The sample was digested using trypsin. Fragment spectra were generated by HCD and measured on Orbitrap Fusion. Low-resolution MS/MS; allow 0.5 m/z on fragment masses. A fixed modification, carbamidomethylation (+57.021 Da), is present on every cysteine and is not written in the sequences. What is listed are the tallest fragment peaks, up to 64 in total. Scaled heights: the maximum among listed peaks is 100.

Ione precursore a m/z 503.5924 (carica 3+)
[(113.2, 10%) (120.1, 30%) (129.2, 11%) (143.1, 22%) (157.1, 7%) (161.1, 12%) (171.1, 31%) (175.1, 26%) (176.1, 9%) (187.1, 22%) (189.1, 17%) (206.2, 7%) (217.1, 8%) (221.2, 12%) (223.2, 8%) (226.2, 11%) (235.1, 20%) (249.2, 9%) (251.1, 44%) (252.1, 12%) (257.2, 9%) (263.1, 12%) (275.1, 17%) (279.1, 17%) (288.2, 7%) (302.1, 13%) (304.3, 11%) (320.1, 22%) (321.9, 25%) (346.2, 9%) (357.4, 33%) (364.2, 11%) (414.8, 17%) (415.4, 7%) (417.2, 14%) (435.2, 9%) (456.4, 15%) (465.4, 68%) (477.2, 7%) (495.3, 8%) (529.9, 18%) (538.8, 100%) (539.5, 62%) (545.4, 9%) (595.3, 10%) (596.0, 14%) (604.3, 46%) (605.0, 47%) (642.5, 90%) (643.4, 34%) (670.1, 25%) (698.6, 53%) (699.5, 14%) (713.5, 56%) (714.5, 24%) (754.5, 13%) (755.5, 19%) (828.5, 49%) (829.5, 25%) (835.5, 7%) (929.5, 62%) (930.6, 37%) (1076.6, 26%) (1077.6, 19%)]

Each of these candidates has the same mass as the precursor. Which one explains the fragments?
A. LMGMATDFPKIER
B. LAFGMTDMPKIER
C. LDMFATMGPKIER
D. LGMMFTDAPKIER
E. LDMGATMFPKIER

Candidate D. Matching b and y ions: 12 for A, 8 for B, 9 for C, 19 for D and 7 for E.

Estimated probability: 0.99
Labelled peaks:
* 120.1 = Imm-F
* 143.1 = a2+
* 157.1 = y1-H2O+
* 171.1 = b2+
* 175.1 = y1+
* 217.1 = b4++
* 302.1 = b3+
* 304.3 = y2+
* 321.9 = y5++
* 357.4 = y6++
* 414.8 = y7++
* 417.2 = y3+
* 456.4 = y8-H2O++
* 465.4 = y8++
* 529.9 = y9-H2O++
* 538.8 = y9++
* 545.4 = y4+
* 604.3 = y10++
* 642.5 = y5+
* 643.4 = y5+ iso1
* 670.1 = y11++
* 698.6 = y12++
* 713.5 = y6+
* 714.5 = y6+ iso1
* 828.5 = y7+
* 829.5 = y7+ iso1
* 929.5 = y8+
* 930.6 = y8+ iso1
* 1076.6 = y9+
* 1077.6 = y9+ iso1